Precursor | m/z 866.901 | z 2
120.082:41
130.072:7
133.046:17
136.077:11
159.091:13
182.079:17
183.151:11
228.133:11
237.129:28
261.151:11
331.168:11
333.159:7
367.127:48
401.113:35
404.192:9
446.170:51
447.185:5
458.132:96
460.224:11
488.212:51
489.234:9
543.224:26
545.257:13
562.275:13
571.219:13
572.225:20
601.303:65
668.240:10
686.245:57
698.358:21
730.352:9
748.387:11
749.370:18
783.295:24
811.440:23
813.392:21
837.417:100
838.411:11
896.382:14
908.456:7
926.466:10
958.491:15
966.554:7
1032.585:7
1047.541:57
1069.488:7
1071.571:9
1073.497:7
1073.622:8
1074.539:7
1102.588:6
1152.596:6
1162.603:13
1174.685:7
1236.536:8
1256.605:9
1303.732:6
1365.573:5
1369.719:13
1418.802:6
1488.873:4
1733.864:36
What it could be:
  [Gln->pyro-Glu]-QEC[Carbamidomethyl]GLDPLPGGFELFA [probable]
Share of listed intensity explained: 59% | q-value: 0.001 | From protein: Troponin T (A0A1Z5L707) | Location: 355-370 | Observed mass: 1731.787 Da | Stretches of unproven order: Q1-C3, P9-L14, F15-A16
What each peak is:
120.082,immonium F
133.046,immonium C(cam)
237.129,y2
401.113,b3
446.170,int. C[Carbamidomethyl]GLD
458.132,b4
488.212,int. PGGFE
543.224,a5
571.219,b5
601.303,int. PGGFEL
668.240,b6-H2O
686.245,b6
783.295,b7
837.417,y8
838.411,y8 M+1
896.382,b8
1047.541,y10
1162.603,y11
1236.536,b12-H2O
1365.573,b13-H2O

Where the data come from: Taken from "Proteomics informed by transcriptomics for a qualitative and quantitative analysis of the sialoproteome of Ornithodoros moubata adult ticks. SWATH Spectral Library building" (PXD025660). Organism: Ornithodoros moubata. Pilocarpine-stimulated saliva; in-solution trypsin digestion (DTT, iodoacetamide); pooled digest analysed by nanoLC C18, 45 min gradient, positive ESI on TripleTOF 6600+ in DDA mode (top 100) for spectral library. Recorded for this sample: material: saliva; time: adult, newly moulted, 4 months old; treatment: pilocarpine-stimulated salivation. The protein sample was treated with trypsin for digestion. The data come from TripleTOF 6600.